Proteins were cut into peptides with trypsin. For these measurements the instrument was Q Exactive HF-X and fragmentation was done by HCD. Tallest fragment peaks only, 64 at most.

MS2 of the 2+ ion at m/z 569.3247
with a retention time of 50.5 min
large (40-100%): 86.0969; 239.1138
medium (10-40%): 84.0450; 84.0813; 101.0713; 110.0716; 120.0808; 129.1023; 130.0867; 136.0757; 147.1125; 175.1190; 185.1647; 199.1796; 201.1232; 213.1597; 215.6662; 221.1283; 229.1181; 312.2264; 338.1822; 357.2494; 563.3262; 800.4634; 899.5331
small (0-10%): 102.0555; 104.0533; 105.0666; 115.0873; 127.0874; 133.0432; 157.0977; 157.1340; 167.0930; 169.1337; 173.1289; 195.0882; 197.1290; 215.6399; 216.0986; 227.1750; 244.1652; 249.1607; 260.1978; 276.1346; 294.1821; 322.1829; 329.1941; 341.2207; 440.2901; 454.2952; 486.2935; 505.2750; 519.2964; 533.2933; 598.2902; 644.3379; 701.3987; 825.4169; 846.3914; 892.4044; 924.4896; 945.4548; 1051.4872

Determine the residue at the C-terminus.
It is lysine (K).

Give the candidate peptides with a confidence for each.
THVVWGTPLK
Estimated confidence: 99%

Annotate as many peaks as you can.
Imm-K-NH3 (84.0813) | Imm-L/I (86.0969) | Imm-H (110.0716) | y1-H2O (129.1023) | y1-NH3 (130.0867) | y1 (147.1125) | b2 (239.1138) | y5-H2O(2+) (249.1607) | y2 (260.1978) | b3 (338.1822) | y3 (357.2494) | y4-H2O (440.2901) | y6 (701.3987) | y7 (800.4634) | y8 (899.5331)

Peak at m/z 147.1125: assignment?
The peak at m/z 147.1125 comes from y1, that is, the last residue (K), charge 1+.

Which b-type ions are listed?
b2 and b3.

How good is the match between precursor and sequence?
Calc. m/z 569.3244, error +0.5 ppm.

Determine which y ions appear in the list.
y1, y2, y3, y6, y7 and y8.